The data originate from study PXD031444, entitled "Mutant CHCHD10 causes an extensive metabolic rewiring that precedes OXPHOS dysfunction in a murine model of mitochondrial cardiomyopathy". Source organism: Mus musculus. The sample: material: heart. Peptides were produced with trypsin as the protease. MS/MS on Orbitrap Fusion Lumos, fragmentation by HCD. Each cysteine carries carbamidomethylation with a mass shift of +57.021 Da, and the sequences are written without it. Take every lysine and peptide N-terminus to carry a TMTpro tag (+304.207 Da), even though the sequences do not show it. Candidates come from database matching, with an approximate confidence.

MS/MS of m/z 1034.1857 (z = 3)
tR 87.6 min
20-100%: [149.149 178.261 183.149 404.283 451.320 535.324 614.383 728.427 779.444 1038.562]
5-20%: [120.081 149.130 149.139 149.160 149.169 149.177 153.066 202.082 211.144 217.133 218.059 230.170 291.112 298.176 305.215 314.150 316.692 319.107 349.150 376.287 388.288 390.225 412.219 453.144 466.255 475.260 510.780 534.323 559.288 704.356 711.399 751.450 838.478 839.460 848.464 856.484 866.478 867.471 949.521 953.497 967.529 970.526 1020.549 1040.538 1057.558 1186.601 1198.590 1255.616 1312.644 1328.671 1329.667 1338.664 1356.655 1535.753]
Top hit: VMPFSTACGTPLSNFESNQNYK
Confidence in the match: firm
Mods: only the fixed ones
Formula: C124[13C]14H212N30[15N]4O42S2
Precursor mass error: +2.0 ppm
Share of listed intensity explained: 74%
Backbone bonds with an ion: 16 of 21
Species: Mus musculus
Precursor neutral mass: 3099.535 Da
Stretches of unproven order: P3-F4, P11-F15
Fragment ions: 120.08 (immonium F); 183.15 (internal PL-CO); 202.08 (internal SN); 211.14 (internal PL); 218.06 (internal CG); 298.18 (internal PLS); 305.22 (tag ion); 319.11 (internal CGT); 349.15 (internal SNF); 376.29 (a1); 404.28 (b1); 412.22 (internal PLSN); 451.32 (y1); 535.32 (b2); 559.29 (internal PLSNF); 614.38 (y2); 711.40 (y3-NH3); 728.43 (y3); 751.45 (a4); 779.44 (b4); 838.48 (y4-H2O); 839.46 (y4-NH3); 848.46 (b5-H2O); 856.48 (y4); 866.48 (b5); 949.52 (b6-H2O); 953.50 (y5-NH3); 967.53 (b6); 970.53 (y5); 1020.55 (b7-H2O); 1038.56 (b7); 1040.54 (y6-NH3); 1057.56 (y6); 1186.60 (y7); 1198.59 (b8); 1255.62 (b9); 1328.67 (a10); 1329.67 (a10 13C); 1356.66 (b10)